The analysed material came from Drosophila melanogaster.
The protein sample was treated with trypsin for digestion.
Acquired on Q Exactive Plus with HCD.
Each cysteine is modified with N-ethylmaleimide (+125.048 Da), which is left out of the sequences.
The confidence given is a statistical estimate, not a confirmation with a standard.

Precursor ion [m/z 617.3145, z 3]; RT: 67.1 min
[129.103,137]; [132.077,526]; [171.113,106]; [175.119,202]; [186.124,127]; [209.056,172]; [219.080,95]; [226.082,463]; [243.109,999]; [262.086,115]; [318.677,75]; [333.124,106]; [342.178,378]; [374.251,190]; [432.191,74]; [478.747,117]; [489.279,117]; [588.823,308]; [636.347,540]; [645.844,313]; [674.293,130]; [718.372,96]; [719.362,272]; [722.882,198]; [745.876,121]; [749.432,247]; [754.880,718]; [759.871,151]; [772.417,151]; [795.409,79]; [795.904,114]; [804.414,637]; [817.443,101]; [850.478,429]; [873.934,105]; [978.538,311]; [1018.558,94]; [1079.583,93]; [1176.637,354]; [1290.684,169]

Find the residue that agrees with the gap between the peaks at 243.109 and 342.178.
Measured gap 99.069 versus residue mass 99.068: a match to valine (V).

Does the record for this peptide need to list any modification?
Yes, it carries oxidation on M5.

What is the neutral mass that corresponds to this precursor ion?
Subtract 1.00728 from the m/z and multiply the result by 3: 1848.922 Da.

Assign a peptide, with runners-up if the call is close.
- NQVAM(ox)NPTQTIFDAKR, 99%

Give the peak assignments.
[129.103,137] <unassigned>; [132.077,526] <unassigned>; [171.113,106] <VA internal>; [175.119,202] <y1>; [186.124,127] <unassigned>; [209.056,172] <unassigned>; [219.080,95] <AM(ox) internal>; [226.082,463] <b2-NH3>; [243.109,999] <b2>; [262.086,115] <M(ox)N internal>; [318.677,75] <y5++>; [333.124,106] <AM(ox)N internal>; [342.178,378] <b3>; [374.251,190] <y3>; [432.191,74] <VAM(ox)N internal>; [478.747,117] <unassigned>; [489.279,117] <y4>; [588.823,308] <y10++>; [636.347,540] <y5>; [645.844,313] <y11++>; [674.293,130] <b6>; [718.372,96] <unassigned>; [719.362,272] <y12++>; [722.882,198] <y13-CH4SO++>; [745.876,121] <y13-H2O++>; [749.432,247] <y6>; [754.880,718] <y13++>; [759.871,151] <unassigned>; [772.417,151] <y14-CH4SO++>; [795.409,79] <y14-H2O++>; [795.904,114] <y14-NH3++>; [804.414,637] <y14++>; [817.443,101] <unassigned>; [850.478,429] <y7>; [873.934,105] <unassigned>; [978.538,311] <y8>; [1018.558,94] <unassigned>; [1079.583,93] <y9>; [1176.637,354] <y10>; [1290.684,169] <y11>

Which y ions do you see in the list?
y1, y3, y4, y5, y6, y7, y8, y9, y10, y11, y12, y13 and y14.